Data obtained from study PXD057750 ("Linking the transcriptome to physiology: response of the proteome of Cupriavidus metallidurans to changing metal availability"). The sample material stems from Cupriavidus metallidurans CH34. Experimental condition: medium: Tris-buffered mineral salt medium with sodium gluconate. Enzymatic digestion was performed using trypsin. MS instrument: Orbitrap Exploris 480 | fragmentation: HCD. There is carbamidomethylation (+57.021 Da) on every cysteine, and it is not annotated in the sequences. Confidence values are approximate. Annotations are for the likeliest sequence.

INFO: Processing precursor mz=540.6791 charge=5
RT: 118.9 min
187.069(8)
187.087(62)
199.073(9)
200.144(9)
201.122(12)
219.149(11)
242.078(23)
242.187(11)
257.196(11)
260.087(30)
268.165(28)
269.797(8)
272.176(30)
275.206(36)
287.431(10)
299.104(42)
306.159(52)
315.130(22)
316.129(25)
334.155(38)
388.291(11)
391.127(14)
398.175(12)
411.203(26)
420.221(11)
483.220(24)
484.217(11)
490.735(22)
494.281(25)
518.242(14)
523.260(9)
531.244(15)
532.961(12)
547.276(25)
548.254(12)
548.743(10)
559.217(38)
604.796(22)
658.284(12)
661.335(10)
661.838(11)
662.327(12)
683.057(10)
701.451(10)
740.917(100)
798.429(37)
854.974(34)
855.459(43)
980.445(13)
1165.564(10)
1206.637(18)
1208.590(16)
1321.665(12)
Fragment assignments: 275.206 -> y2 +KK; 388.291 -> y3 +I; 701.451 -> y6 +AEL; 740.917 -> y12++; 494.281 -> y12+++; 798.429 -> y13++ +D; 854.974 -> y14++ +L; 260.087 -> b3 +N(+0.98)SG; 391.127 -> b4 +M; 559.217 -> b6 +PA; 658.284 -> b7 +V; 257.196 -> y2-H2O; 242.078 -> b3-H2O; 268.165 -> internal PAV
Best match: N(+0.98)SGMPAVFWLDPYRPHEAELIKK
Reliability: probable
Protein: Isocitrate dehydrogenase [NADP] (icdA, Q1LGX5); Residues: 484-506; Neutral mass: 2698.359 Da; Order not fixed by the main ion series: N1-G3, P5-A6, F8-W9, P12-E17, A18-L20